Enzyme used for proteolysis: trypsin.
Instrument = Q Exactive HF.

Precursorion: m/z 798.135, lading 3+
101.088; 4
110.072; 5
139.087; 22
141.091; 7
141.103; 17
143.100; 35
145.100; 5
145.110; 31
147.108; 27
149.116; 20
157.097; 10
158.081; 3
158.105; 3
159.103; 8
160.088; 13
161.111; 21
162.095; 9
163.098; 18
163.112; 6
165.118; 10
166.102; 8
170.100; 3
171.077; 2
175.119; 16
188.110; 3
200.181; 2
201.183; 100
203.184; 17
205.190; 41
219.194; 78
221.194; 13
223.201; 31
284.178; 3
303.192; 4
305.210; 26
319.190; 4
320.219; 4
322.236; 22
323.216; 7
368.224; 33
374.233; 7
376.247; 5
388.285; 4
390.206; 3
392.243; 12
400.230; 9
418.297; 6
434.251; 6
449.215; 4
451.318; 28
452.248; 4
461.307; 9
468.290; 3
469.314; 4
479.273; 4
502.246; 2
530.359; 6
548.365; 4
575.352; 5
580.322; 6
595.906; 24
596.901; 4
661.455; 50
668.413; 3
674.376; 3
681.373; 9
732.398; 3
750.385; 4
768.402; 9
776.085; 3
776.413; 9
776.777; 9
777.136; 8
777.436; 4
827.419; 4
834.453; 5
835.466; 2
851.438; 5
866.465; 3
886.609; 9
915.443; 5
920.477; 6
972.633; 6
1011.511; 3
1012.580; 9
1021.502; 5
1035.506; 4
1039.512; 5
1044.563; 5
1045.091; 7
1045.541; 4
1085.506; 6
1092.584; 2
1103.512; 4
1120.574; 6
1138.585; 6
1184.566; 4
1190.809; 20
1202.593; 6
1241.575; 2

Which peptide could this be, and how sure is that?
1. (itraq8)-SSTTSM(ox)TSVPK(itraq8)PLK(itraq8) - almost certain, 99%

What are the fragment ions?
661.455 -> y3; 451.318 -> y1; 305.210 -> tag ion; 595.906 -> y5 2+; 1190.809 -> y5; 392.243 -> b1; 768.402 -> b5; 681.373 -> b4; 1138.585 -> b9-CH4SO; 1202.593 -> b9; 1085.506 -> b8-H2O; 580.322 -> b3; 1039.512 -> b8-CH4SO; 851.438 -> b6-CH4SO; 915.443 -> b6; 1103.512 -> b8; 750.385 -> b5-H2O; 1184.566 -> b9-H2O; 479.273 -> b2; 866.465 -> b11 2+

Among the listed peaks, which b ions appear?
b1, b2, b3, b4, b5, b6, b8, b9 and b11.

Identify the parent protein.
26S proteasome non-ATPase regulatory subunit 2 (A0A3Q1F3H4), residues 80 to 93.